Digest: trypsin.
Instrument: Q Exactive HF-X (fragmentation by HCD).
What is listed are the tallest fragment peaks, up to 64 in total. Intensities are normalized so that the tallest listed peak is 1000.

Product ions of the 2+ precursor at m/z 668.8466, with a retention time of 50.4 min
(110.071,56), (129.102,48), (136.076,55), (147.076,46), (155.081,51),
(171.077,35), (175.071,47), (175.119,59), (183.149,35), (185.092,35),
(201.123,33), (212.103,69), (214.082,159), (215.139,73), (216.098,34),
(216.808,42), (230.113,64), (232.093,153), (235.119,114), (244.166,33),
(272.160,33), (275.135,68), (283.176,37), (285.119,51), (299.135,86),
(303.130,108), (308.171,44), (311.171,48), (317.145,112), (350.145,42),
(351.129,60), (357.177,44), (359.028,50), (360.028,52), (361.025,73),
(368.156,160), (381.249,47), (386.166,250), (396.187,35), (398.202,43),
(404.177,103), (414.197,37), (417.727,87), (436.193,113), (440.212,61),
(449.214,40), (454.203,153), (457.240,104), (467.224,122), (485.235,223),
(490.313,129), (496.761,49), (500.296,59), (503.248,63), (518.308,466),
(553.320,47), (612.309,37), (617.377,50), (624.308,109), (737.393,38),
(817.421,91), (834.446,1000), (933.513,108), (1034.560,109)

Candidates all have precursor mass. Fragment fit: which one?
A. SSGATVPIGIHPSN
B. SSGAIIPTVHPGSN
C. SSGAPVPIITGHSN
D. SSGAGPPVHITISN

Option A. Matches (b and y ions) = 13 for A, 4 for B, 4 for C and 4 for D.

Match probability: 0.98
Annotated peaks: 317.15 y3, 454.20 y4, 624.31 y6, 737.39 y7, 834.45 y8, 417.73 y8++, 933.51 y9, 1034.56 y10, 175.07 b2, 232.09 b3, 303.13 b4, 404.18 b5, 503.25 b6, 299.14 y3-H2O, 436.19 y4-H2O, 817.42 y8-NH3, 214.08 b3-H2O, 285.12 b4-H2O, 386.17 b5-H2O, 485.24 b6-H2O, 147.08 a2, 275.14 a4, 185.09 internal-PS, 201.12 internal-TV, 212.10 internal-GAT-H2O, 216.10 internal-SGA, 230.11 internal-GAT, 235.12 internal-HP, 272.16 internal-ATV, 308.17 internal-GIH, 381.25 internal-PIGI, 518.31 internal-PIGIH, 110.07 Imm-H